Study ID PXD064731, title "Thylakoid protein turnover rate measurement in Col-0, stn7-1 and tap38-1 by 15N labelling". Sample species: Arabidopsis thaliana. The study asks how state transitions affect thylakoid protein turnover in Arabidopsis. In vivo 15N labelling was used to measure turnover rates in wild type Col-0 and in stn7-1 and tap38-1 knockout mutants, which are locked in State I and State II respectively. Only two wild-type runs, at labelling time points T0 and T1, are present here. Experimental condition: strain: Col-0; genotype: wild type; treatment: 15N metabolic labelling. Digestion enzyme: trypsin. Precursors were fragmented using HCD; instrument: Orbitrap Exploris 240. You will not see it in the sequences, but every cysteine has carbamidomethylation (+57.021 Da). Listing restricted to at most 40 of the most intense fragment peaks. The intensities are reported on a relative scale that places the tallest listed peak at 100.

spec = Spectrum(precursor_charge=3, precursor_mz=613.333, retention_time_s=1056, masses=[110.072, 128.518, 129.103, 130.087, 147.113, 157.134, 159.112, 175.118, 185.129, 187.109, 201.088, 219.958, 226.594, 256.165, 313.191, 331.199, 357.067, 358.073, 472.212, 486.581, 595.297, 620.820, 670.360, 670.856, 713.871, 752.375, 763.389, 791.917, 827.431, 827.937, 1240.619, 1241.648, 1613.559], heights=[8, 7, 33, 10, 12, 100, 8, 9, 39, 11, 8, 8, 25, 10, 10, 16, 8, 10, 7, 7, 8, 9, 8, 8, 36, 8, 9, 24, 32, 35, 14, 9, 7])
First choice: AIAGVSVTAQQEHSKPSK
Estimated confidence: 0.90
Modified residues: none
Chemical formula: C78H132N24O27
Calculated monoisotopic mass: 1836.9694 Da
Matched intensity: 78%
Cleavages seen: 8 of 17
Fragment assignments:
  157.13 a2
  185.13 b2
  713.87 y13(2+)
  827.94 y16(2+) 13C
  129.10 y1-H2O
  827.43 y16(2+)
  791.92 y15(2+)
  331.20 y3
  1240.62 y11
  147.11 y1
  187.11 internal VS
  130.09 y1-NH3
  313.19 b4
  256.17 b3
  620.82 y11(2+)
  763.39 y14(2+)
  159.11 internal VS-CO
  110.07 H immonium
  670.86 y12(2+) 13C
  670.36 y12(2+)